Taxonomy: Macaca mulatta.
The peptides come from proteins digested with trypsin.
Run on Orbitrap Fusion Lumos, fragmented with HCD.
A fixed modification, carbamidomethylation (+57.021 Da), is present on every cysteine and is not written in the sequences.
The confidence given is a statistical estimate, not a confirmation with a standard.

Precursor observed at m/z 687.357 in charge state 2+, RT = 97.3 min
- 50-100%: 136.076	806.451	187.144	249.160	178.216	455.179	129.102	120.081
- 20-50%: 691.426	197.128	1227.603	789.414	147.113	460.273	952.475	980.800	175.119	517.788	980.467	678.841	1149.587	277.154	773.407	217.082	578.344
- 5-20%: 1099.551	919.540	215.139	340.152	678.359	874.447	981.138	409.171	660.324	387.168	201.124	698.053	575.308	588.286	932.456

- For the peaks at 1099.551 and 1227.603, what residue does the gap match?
  Gap of 128.052 observed, consistent with residue mass 128.059 for glutamine (Q).

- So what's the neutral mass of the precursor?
  Computed: 1372.699 Da. Method: (m/z − 1.00728) × 2.

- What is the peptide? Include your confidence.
  [-17.0265]-QIDDIDLRFQK (confident, 99%)

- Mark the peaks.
  * 120.081 = immonium F
* 129.102 = y1-H2O
* 147.113 = y1
* 197.128 = a2
* 340.152 = b3
* 455.179 = b4
* 460.273 = y7++
* 517.788 = y8++
* 578.344 = y4
* 678.359 = precursor-H2O++
* 678.841 = precursor-NH3++
* 691.426 = y5
* 806.451 = y6
* 919.540 = y7
* 952.475 = b8
* 1099.551 = b9
* 1149.587 = y9
* 1227.603 = b10

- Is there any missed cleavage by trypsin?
  1 missed, following R8.

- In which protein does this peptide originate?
  Apolipoprotein B-100 (APOB, F7CEU1), residues 4114 to 4124; the same sequence is also encoded elsewhere (other genes: 1).

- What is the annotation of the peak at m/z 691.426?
  m/z 691.426 is assigned as y5, that is, the last 5 residues (LRFQK), charge 1+.